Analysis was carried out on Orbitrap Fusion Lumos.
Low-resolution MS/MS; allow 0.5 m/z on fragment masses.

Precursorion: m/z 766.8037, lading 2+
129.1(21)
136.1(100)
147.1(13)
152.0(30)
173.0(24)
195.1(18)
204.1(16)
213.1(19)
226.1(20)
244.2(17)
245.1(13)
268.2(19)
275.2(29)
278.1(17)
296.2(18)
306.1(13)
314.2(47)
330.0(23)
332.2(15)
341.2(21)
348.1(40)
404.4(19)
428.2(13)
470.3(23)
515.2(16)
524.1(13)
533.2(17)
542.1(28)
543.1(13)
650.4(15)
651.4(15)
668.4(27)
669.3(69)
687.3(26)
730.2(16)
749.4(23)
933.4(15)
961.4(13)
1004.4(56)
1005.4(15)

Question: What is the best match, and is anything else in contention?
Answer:
  ETTVAS[Phospho]DSEEEAGK (confidence 95%)

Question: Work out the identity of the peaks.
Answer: 129.1 = y(1)-18, 147.1 = y(1), 204.1 = y(2), 213.1 = b(2)-18, 275.2 = y(3), 314.2 = b(3)-18, 332.2 = b(3), 404.4 = y(4), 533.2 = y(5), 651.4 = b(6)-18, 669.3 = b(6), 749.4 = y(7), 933.4 = y(9)-98, 1004.4 = y(10)-98, 1005.4 = y(10)-98+i

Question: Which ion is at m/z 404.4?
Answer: The m/z 404.4 peak is y(4), meaning the last 4 residues (EAGK), charge 1+.

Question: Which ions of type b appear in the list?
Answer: b3 and b6.

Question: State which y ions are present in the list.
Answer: y1, y2, y3, y4, y5 and y7.